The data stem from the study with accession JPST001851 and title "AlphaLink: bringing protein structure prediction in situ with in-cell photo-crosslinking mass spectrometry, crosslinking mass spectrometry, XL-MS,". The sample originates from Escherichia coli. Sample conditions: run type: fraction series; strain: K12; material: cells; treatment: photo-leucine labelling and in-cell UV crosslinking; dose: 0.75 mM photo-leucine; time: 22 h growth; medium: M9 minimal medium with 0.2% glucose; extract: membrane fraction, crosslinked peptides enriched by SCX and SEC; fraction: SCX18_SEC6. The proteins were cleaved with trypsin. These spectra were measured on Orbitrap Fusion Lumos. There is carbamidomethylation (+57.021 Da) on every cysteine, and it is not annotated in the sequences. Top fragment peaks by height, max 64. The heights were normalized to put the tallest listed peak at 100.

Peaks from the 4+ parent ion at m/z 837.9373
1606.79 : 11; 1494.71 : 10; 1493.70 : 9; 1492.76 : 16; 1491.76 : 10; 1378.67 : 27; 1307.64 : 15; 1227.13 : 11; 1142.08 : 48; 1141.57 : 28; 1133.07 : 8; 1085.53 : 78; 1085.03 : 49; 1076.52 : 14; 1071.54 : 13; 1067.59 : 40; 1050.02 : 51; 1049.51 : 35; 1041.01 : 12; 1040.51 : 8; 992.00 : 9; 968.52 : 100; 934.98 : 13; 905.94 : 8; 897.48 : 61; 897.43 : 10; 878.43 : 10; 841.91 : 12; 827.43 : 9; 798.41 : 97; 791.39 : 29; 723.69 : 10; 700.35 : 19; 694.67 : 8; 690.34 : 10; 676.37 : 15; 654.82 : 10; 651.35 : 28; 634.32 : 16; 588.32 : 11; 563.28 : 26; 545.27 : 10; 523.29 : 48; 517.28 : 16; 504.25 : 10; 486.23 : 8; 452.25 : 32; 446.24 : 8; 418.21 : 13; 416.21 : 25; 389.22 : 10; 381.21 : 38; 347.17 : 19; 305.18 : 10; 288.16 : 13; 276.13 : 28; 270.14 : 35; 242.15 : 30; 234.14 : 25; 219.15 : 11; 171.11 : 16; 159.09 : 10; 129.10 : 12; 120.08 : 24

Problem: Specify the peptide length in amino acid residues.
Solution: 31 residues long.

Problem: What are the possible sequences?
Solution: SSLQFIDPKGHTLTQSQNDALVAVFQAAFSK, 99%

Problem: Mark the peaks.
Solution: 234.14: y2 | 381.21: y3 | 452.25: y4 | 523.29: y5 | 651.35: y6 | 798.41: y7 | 897.48: y8 | 968.52: y9 | 1067.59: y10 | 288.16: b3 | 416.21: b4 | 563.28: b5 | 676.37: b6 | 791.39: b7 | 827.43: b15^2+ | 934.98: b17^2+ | 992.00: b18^2+ | 1049.51: b19^2+ | 1085.03: b20^2+ | 723.69: b20^3+ | 1141.57: b21^2+ | 129.10: y1-18 | 634.32: y6-17 | 270.14: b3-18 | 545.27: b5-18 | 1040.51: b19-18^2+ | 1041.01: b19-17^2+ | 1076.52: b20-17^2+ | 1133.07: b21-17^2+ | 171.11: VA internal | 242.15: LQ internal | 276.13: QF internal | 347.17: FQA internal | 389.22: LQF internal | 418.21: FQAA internal | 446.24: AVFQ internal | 504.25: QFID internal | 120.08: imm(F) | 1050.02: b19^2+ isotope | 1085.53: b20^2+ isotope | 1142.08: b21^2+ isotope

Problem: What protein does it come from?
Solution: Outer membrane protein assembly factor BamC (bamC, P0A903), residues 314 to 344.

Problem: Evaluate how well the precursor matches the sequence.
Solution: Calculation gives m/z 837.9360, hence an error of +1.5 ppm.

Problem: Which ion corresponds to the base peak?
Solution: m/z 968.52, ion y9, the last 9 residues (AVFQAAFSK), charge 1+.